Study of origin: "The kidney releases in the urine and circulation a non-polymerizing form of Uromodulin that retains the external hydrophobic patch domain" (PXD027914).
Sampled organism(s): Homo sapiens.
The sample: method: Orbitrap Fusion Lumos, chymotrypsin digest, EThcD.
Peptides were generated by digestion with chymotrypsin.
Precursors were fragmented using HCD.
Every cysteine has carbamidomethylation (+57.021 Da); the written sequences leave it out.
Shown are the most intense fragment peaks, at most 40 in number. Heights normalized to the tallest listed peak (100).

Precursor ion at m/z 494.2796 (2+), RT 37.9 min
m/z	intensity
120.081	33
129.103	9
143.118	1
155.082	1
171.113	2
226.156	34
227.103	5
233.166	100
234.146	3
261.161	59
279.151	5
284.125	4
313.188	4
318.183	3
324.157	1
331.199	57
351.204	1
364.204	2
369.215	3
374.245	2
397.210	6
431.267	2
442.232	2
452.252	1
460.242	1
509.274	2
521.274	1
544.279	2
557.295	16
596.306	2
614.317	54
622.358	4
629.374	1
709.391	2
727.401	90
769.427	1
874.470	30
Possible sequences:
- IFLGPEPKS, probability 0.99
Formula: C47H74N10O13; Calculated mass: 986.5437 Da; Error: +1.0 ppm; Explained intensity: 96%; Bonds covered: 7 of 8; Precursor neutral mass: 986.545 Da; Specificity: one end was not made by the enzyme; Residues whose order the peaks leave open: K8-S9
Explained peaks:
120.081	33	immonium F
129.103	9	?
143.118	1	internal LG-CO
155.082	1	internal GP
171.113	2	internal LG
226.156	34	internal PK
227.103	5	internal PE
233.166	100	a2+
234.146	3	y2+
261.161	59	b2+
279.151	5	y5++
284.125	4	internal GPE
313.188	4	y3-H2O+
318.183	3	internal FLG
324.157	1	internal PEP
331.199	57	y3+
351.204	1	?
364.204	2	y7++
369.215	3	?
374.245	2	b3+
397.210	6	internal LGPE
431.267	2	b4+
442.232	2	y4-H2O+
452.252	1	internal PEPK
460.242	1	y4+
509.274	2	?
521.274	1	?
544.279	2	?
557.295	16	y5+
596.306	2	y6-H2O+
614.317	54	y6+
622.358	4	?
629.374	1	?
709.391	2	y7-H2O+
727.401	90	y7+
769.427	1	?
874.470	30	y8+